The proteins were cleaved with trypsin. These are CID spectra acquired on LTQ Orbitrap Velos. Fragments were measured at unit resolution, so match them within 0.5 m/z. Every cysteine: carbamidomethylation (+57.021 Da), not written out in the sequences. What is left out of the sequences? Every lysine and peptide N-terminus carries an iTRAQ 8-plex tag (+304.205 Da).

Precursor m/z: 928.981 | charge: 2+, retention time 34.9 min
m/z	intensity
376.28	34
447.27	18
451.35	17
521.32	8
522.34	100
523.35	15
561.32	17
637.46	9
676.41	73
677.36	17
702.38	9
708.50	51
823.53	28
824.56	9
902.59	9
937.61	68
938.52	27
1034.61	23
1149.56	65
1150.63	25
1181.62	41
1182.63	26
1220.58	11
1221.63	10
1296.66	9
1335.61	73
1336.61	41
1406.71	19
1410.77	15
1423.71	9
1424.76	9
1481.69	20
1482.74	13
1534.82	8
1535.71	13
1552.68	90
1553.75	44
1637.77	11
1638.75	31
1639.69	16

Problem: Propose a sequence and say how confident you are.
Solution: AANDFNPDADAK - 99%

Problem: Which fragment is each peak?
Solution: 522.34 y2 | 1335.61 b10 | 676.41 b4 | 937.61 b6 | 1149.56 b8 | 708.50 y4 | 1336.61 b10 isotope | 1181.62 y8 | 376.28 b1 | 823.53 y5 or b5 | 938.52 b6 isotope | 1182.63 y8 isotope | 1150.63 b8 isotope | 1034.61 y7 | 1481.69 y11 | 1406.71 b11 | 447.27 b2 | 561.32 b3 | 677.36 b4 isotope | 451.35 y1 | 1410.77 y10 | 523.35 y2 isotope | 1482.74 y11 isotope | 1220.58 b9 | 1221.63 b9 isotope | 902.59 y6-H2O | 637.46 y3 | 1296.66 y9

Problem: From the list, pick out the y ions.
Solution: y1, y2, y3, y4, y7, y8, y9, y10 and y11.

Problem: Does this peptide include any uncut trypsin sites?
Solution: The peptide contains none.

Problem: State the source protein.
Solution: Annexin A6 (Anxa6, P48037, Rattus norvegicus), residues 359 to 370 (shared; other genes: 1).